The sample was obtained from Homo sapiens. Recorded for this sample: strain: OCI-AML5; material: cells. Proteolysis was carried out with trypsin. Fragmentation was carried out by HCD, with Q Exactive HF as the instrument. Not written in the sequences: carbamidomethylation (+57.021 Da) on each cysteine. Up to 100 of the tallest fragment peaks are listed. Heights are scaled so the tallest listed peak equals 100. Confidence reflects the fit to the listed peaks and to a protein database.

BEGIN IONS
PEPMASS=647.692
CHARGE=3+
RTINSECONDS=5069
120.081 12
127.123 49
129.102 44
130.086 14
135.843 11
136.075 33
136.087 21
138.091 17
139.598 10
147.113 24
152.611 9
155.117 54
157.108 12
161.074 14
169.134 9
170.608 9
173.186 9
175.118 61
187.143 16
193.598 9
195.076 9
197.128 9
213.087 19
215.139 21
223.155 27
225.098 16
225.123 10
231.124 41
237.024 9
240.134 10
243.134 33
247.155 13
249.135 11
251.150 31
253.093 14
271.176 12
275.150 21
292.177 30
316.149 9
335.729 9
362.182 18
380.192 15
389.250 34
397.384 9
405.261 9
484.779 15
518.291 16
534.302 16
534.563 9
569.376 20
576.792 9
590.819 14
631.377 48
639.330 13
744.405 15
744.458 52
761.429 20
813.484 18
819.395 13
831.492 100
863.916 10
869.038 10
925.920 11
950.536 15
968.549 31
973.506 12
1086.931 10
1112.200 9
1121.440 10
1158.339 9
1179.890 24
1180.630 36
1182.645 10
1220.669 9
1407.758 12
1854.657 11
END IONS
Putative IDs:
* (+26)-KHLEINPDHSIIETLR [90%]
Modified residues: an acetaldehyde adduct on the N-terminus; Matched intensity: 64%; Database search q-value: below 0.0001; Protein match: Heat shock protein HSP 90-alpha (HSP90AA1, P07900); Protein positions: 632-647; Neutral mass: 1940.054 Da; Order not shown by the fragments: I5-N6, P7-D8, T14-L15
Peak annotations:
a1 127.123
b1 155.117
y1-H2O 157.108
y1 175.118
int TL-CO 187.143
int TL-H2O 197.128
int PD 213.087
int TL 215.139
int HL-CO 223.155
int HS 225.098
int LE-H2O 225.123
int LE 243.134
int HL 251.150
int DH 253.093
y2-NH3 271.176
b2-NH3 275.150
b2 292.177
int HLE-H2O 362.182
int HLE 380.192
y3 389.250
b3 405.261
y8^2 484.779
y4 518.291
b4 534.302
y10^2 590.819
y5 631.377
y11-NH3^2 639.330
b6-NH3 744.405
y6 744.458
b6 761.429
y7-H2O 813.484
y7 831.492
y8-H2O 950.536
y8 968.549
b8 973.506
y10 1180.630
y12 1407.758